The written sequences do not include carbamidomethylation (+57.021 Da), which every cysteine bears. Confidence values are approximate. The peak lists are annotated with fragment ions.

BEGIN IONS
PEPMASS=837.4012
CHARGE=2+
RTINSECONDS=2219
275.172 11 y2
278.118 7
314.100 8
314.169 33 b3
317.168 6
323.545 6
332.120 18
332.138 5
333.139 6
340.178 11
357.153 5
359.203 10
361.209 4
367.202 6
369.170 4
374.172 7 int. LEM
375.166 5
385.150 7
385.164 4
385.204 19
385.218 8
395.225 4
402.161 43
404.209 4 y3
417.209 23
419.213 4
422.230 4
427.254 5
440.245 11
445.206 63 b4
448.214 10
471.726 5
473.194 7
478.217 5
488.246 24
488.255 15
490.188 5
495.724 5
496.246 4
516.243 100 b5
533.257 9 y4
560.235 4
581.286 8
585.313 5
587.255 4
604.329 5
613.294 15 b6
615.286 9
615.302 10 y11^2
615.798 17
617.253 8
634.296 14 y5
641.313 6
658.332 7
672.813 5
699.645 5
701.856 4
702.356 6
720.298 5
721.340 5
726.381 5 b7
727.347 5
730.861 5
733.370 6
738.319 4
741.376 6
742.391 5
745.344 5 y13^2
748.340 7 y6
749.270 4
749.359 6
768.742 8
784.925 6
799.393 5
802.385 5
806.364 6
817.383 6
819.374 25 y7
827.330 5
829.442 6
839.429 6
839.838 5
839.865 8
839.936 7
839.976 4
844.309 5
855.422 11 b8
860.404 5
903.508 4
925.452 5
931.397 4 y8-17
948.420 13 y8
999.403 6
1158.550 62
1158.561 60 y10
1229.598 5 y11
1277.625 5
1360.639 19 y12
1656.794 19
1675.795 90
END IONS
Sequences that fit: {"ALEMAPLEANTEEQK": "very high, 99%"}
Monoisotopic mass: 1672.7978 Da
Intensity explained: 36%
Bonds covered: 12 of 14
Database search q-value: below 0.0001
Precursor neutral mass: 1672.788 Da
Order taken from the database: A1-L2, Q14-K15

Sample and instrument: Enzyme: trypsin.